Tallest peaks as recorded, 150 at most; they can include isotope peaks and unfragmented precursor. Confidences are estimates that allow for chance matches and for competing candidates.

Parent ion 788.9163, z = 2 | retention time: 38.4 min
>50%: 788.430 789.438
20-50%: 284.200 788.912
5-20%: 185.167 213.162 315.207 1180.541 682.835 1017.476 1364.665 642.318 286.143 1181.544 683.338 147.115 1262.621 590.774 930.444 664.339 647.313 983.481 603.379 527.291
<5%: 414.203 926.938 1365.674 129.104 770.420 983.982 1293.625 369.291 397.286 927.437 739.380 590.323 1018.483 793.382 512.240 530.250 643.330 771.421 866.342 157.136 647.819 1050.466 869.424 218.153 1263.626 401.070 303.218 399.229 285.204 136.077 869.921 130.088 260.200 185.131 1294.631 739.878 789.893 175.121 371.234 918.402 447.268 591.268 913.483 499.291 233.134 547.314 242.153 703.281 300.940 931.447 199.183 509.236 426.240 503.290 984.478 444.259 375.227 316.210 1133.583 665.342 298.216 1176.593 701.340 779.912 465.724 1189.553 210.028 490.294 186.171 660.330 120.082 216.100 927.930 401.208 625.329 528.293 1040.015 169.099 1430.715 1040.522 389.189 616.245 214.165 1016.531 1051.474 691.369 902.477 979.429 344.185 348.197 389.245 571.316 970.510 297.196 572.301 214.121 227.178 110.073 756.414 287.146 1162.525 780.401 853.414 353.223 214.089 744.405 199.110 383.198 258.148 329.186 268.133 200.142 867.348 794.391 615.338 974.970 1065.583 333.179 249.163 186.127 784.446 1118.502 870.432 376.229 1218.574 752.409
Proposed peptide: VIAIYSHEGYEPAK, probability 0.99
PTMs: none
Elemental formula: C73H109N17O22
Matched intensity: 44%
Bond coverage: 13 of 13
Matched peaks:
imm H: 110.073
y1-H2O: 129.104
y1-NH3: 130.088
imm Y: 136.077
y1: 147.115
int. IA-CO: 157.136
int. PA: 169.099
int. IA: 185.131
a2: 185.167
a2 iso1: 186.171
y2-H2O: 200.142
b2: 213.162
b2 iso1: 214.165
y2: 218.153
b3: 284.200
b3 iso1: 285.204
y3-H2O: 297.196
int. IAI: 298.216
y3: 315.207
y3 iso1: 316.210
int. AIY: 348.197
a4: 369.291
b4: 397.286
y4-H2O: 426.240
y8++: 465.724
y10++: 590.774
y11++: 647.313
y11++ iso1: 647.819
y6: 664.339
y6 iso1: 665.342
y12++: 682.835
y12++ iso1: 683.338
y13++: 739.380
y13++ iso1: 739.878
p-H2O++: 779.912
p-NH3++: 780.401
b7: 784.446
p++: 788.912
y7: 793.382
y7 iso1: 794.391
b8: 913.483
y8: 930.444
y8 iso1: 931.447
b9: 970.510
y9: 1017.476
y9 iso1: 1018.483
b10: 1133.583
y10-H2O: 1162.525
y10: 1180.541
y10 iso1: 1181.544
b11: 1262.621
b11 iso1: 1263.626
y11: 1293.625
y11 iso1: 1294.631
y12: 1364.665
y12 iso1: 1365.674
b13: 1430.715

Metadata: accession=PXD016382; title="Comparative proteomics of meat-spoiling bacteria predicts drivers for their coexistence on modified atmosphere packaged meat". Conditions of this sample: material: bacterial cells; medium: meat simulation medium; time: exponential growth phase. The protein sample was treated with trypsin for digestion. Setup: Q Exactive HF-X, HCD.